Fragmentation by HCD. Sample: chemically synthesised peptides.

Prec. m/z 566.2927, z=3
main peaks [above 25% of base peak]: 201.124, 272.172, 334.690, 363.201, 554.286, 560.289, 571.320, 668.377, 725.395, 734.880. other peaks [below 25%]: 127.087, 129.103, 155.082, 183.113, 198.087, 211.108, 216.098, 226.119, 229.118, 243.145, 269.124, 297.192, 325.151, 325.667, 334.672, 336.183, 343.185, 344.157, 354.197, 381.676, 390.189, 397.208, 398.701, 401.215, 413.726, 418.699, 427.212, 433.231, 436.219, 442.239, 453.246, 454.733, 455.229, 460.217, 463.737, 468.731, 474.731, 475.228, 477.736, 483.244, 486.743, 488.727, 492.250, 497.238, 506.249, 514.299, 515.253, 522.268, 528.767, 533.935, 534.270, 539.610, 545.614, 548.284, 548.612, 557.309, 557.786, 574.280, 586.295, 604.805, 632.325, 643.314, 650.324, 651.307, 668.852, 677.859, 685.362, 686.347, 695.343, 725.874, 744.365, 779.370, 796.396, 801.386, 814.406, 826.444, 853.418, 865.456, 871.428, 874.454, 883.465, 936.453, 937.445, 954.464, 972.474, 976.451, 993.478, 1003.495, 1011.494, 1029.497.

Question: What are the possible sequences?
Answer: EVNKSQQGTGPGLEPR, 0.99

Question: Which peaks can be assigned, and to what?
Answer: y2+ = 272.172, y3+ = 401.215, y4+ = 514.299, y5+ = 571.320, y6+ = 668.377, y6++ = 334.690, y7+ = 725.395, y7++ = 363.201, y8+ = 826.444, y8++ = 413.726, y9+ = 883.465, y9++ = 442.239, y13++ = 677.859, y14++ = 734.880, b2+ = 229.118, b6+ = 686.347, b7+ = 814.406, b8+ = 871.428, b8++ = 436.219, b9+ = 972.474, b9++ = 486.743, b10+ = 1029.497, b10++ = 515.253, y7-H2O++ = 354.197, y9-H2O+ = 865.456, y9-H2O++ = 433.231, y12-H2O++ = 604.805, y13-H2O++ = 668.852, y14-H2O++ = 725.874, b2-H2O+ = 211.108, b3-H2O+ = 325.151, b4-H2O+ = 453.246, b6-H2O++ = 334.672, b7-H2O+ = 796.396, b7-H2O++ = 398.701, b8-H2O+ = 853.418, b8-H2O++ = 427.212, b9-H2O+ = 954.464, b9-H2O++ = 477.736, b10-H2O+ = 1011.494, b10-H2O++ = 506.249, a2+ = 201.124, p-H2O+++ = 560.289, int GP-CO = 127.087, int GP = 155.082, int SQ-H2O = 198.087, int SQ = 216.098, int NK = 243.145, int SQQ = 344.157, int PGLE = 397.208

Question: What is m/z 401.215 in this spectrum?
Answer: The peak at m/z 401.215 is the ion y3+, which here means the last 3 residues (EPR), charge 1+.

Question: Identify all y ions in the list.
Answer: y2, y3, y4, y5, y6, y7, y8, y9, y13 and y14.

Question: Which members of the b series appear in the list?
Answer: b2, b6, b7, b8, b9 and b10.

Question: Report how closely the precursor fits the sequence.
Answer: The m/z should be 566.2919 in theory, so the error is +1.3 ppm.